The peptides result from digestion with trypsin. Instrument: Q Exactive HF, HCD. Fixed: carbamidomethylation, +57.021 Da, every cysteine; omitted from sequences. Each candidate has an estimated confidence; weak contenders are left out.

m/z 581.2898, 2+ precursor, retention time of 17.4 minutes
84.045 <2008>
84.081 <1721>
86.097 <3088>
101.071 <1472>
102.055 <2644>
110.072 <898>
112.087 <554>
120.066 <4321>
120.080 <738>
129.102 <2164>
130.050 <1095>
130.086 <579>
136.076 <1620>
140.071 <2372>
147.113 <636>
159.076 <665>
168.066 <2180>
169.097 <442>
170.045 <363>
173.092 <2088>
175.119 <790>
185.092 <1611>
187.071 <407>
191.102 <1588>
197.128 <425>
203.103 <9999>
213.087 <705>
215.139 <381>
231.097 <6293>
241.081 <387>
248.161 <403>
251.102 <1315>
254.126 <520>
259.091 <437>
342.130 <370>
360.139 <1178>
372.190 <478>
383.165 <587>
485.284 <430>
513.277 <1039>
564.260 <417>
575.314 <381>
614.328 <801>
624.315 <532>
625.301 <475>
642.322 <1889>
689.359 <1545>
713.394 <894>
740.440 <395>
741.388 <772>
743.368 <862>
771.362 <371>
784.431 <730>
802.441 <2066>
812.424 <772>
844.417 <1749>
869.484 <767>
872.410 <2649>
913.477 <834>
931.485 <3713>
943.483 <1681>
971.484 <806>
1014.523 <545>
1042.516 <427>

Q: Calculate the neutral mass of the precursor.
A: Applying (m/z − 1.00728) × 2 yields 1160.565 Da.

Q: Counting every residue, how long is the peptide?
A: It has 10 residues.

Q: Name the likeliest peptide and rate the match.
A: TEELNREVAT 0.99

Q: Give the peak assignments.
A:
immonium E-18	84.05
immonium L/I	86.10
y1-18	102.06
immonium R-17	112.09
y1	120.07
y2-18	173.09
y2	191.10
a2	203.10
b2-18	213.09
b2	231.10
EE-18 internal	241.08
EE internal	259.09
b3-18	342.13
b3	360.14
b6^2	372.19
ELNR internal	513.28
y5	575.31
y6	689.36
b6	743.37
y7-18	784.43
y7	802.44
a7	844.42
b7	872.41
y8-18	913.48
y8	931.49
a8	943.48
b8	971.48
a9	1014.52
b9	1042.52

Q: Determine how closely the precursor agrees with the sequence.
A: From the calculated m/z, 581.2909, an error of -2.0 ppm follows.